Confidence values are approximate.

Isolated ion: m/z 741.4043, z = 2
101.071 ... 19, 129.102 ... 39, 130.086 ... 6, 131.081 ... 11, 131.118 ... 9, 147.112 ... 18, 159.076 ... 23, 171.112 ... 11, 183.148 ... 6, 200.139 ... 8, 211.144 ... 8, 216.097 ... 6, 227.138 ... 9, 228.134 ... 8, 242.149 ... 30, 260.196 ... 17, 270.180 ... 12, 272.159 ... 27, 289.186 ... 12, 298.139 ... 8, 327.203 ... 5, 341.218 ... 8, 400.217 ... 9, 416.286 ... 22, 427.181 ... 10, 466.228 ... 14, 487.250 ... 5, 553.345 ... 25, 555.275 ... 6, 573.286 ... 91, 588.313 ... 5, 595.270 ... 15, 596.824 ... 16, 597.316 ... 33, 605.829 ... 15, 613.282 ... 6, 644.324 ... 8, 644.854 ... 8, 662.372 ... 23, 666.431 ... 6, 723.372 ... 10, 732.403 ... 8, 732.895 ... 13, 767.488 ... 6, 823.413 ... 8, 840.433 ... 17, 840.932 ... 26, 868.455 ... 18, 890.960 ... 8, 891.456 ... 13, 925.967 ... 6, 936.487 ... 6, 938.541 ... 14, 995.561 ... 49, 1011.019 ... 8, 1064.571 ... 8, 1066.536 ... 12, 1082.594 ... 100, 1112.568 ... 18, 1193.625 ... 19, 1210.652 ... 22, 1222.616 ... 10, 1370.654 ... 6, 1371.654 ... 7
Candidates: {"SALQSGGNTLHGVLK": 0.50, "SALQSGGNTIHGVLK": 0.50}
Peak assignments for the leading candidate: 101.071 is imm(Q), 129.102 is y(1)-H2O, 130.086 is y(1)-NH3, 131.081 is a(2), 147.112 is y(1), 159.076 is b(2), 216.097 is internal QS, 242.149 is internal LQ, 260.196 is y(2), 270.180 is internal GVL, 272.159 is b(3), 400.217 is b(4), 416.286 is y(4), 487.250 is b(5), 553.345 is y(5), 596.824 is y(12)-H2O++, 597.316 is y(12)-NH3++, 605.829 is y(12)++, 662.372 is y(13)++, 666.431 is y(6), 732.403 is parent-H2O++, 732.895 is parent-NH3++, 938.541 is y(9), 995.561 is y(10), 1066.536 is b(11), 1082.594 is y(11), 1193.625 is y(12)-NH3, 1210.652 is y(12), 1222.616 is b(13)

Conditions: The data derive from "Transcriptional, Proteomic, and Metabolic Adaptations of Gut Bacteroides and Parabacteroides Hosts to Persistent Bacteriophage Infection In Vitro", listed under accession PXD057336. The peptides come from proteins digested with trypsin. Which instrument and fragmentation? Orbitrap Exploris 480 and HCD.